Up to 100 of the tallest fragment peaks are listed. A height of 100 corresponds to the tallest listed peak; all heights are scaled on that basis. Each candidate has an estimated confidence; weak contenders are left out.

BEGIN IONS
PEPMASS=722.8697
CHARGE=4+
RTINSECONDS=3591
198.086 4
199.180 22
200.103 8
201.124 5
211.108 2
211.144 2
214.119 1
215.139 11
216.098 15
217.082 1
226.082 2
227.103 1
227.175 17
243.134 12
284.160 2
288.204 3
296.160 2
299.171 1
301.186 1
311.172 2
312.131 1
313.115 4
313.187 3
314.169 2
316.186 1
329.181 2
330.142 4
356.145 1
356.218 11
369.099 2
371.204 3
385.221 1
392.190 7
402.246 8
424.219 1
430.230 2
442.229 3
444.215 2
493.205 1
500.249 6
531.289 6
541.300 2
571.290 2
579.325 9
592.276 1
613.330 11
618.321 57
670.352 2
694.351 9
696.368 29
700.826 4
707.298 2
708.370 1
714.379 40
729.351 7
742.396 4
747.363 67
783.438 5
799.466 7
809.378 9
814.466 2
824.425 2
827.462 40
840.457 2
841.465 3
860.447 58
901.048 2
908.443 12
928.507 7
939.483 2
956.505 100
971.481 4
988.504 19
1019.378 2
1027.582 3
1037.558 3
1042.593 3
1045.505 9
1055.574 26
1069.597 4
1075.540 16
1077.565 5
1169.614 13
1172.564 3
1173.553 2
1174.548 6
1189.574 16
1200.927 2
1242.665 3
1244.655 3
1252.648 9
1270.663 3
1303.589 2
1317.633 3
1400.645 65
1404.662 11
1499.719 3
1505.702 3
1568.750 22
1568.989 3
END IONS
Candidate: RVDELTIEVNTLTSQNSQLESENLR
Match probability: 99%
Calculated monoisotopic mass: 2887.4523 Da
Precursor mass error: -0.9 ppm
Bond coverage: 20 of 24
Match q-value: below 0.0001
Observed mass: 2887.450 Da
Residues whose order the peaks leave open: R1-D3, L12-T13, L24-R25
Peaks accounted for: 956.51 = b8; 747.36 = y6; 860.45 = y7; 618.32 = y5; 827.46 = b7; 714.38 = b6; 696.37 = b6-H2O; 1055.57 = b9; 988.50 = y8; 1189.57 = y10; 1075.54 = y9; 216.10 = internal NT; 1169.61 = b10; 908.44 = y16-H2O(2+); 243.13 = internal EL; 215.14 = internal LT; 613.33 = b5; 1404.66 = y12; 1252.65 = b11-H2O; 402.25 = y3; 799.47 = a7; 729.35 = y6-H2O; 928.51 = a8; 531.29 = y4; 500.25 = b4; 971.48 = y8-NH3; 198.09 = internal NT-H2O; 330.14 = internal SQN; 1172.56 = y10-NH3; 1027.58 = a9; 1242.67 = a11; 371.20 = b3; 1270.66 = b11; 1037.56 = b9-H2O; 1317.63 = y11; 288.20 = y2; 939.48 = b8-NH3; 311.17 = internal NTL-H2O; 329.18 = internal NTL; 430.23 = internal NTLT; 312.13 = internal SQN-H2O; 217.08 = internal ES; 316.19 = internal TLT; 214.12 = internal VN; 385.22 = y3-NH3
Looks chimeric with: LLELAQVPEEHVDDFASVR (3+), giving 227.18 = b2; 356.22 = b3; 579.33 = y5; 694.35 = y6; 809.38 = y7; 1045.51 = y9; 1174.55 = y10; 1303.59 = y11; 1400.65 = y12; 1499.72 = y13

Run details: Material from Schistosoma mansoni was analysed. Experimental condition: material: esophageal fragment; time: adult, 45 days after mouse infection. The proteins were cleaved with trypsin.